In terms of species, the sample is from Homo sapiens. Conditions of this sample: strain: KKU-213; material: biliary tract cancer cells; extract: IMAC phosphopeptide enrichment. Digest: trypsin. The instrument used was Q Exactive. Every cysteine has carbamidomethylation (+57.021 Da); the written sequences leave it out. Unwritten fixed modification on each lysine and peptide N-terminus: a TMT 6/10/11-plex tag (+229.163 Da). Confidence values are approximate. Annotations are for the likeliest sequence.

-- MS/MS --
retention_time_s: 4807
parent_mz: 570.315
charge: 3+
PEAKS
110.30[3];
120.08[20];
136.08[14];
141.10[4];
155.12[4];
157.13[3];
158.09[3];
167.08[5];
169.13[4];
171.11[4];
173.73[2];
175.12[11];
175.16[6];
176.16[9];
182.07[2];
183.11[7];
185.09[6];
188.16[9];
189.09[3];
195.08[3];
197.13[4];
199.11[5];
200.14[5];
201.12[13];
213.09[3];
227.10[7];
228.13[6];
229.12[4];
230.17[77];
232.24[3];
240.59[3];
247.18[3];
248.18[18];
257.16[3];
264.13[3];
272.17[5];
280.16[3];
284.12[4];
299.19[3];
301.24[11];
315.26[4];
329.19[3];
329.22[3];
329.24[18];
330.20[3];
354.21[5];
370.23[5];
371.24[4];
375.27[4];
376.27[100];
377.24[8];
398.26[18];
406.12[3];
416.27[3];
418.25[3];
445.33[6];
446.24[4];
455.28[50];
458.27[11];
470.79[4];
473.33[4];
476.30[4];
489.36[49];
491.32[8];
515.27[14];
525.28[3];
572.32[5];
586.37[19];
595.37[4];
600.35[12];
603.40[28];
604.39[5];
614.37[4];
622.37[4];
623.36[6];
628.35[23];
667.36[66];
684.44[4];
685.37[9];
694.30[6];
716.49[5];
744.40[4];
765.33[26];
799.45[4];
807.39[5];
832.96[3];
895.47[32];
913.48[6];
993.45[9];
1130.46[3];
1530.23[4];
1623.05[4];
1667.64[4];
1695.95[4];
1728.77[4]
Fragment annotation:
- 376.27: y1 +K
- 489.36: y2 +L
- 603.40: y3 +N
- 716.49: y4 +L
- 329.24: b1 +V
- 765.33: b5
- 993.45: b7 +LD
- 586.37: y3-NH3
- 398.26: b2-H3PO4
- 455.28: b3-H3PO4
- 667.36: b5-H3PO4
- 895.47: b7-H3PO4
- 301.24: a1
- 185.09: int(PD-CO)
- 200.14: int(LN-CO)
- 201.12: int(DL-CO)
- 213.09: int(PD)
- 228.13: int(LN)
- 229.12: int(DL)
- 230.17: whole tag
Ranked matches:
- VS(ph)GPDLDLNLK (0.99)
Modifications: phosphorylation on S2 | Molecular formula: C67[13C]8H128N15[15N]2O25P | Calculated mass: 1707.9214 Da | Backbone bonds with an ion: 6 of 10 | Protein match: Neuroblast differentiation-associated protein AHNAK (AHNAK, Q09666) | Location: 5297-5307 | Species: Homo sapiens | Neutral mass: 1707.923 Da | Residues whose order the peaks leave open: S2-D5, L6-D7